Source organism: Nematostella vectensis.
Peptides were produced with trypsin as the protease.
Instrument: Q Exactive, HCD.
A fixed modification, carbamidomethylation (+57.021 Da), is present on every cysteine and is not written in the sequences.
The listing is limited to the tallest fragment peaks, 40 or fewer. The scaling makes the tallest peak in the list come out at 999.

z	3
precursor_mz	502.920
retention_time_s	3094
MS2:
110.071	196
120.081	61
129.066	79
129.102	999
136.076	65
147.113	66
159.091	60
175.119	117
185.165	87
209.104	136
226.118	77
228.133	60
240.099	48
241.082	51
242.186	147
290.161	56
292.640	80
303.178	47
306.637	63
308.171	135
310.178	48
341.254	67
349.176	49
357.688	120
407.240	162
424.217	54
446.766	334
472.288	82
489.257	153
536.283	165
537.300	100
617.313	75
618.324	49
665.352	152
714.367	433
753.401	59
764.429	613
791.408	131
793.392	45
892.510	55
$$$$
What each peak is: y1 175.119, y2 303.178, y3 489.257, y4 617.313, y5 714.367, y5^2 357.688, b2 209.104, b3 308.171, b4 407.240, b5 536.283, y5-17^2 349.176, b3-18 290.161, imm H 110.071, imm W 159.091
Leading candidate: HAVVEEQPQWQR
Reliability: confident
Elemental formula: C66H99N21O20
Calculated mass: 1505.7375 Da
Share of listed intensity explained: 34%
Bonds covered: 9 of 11
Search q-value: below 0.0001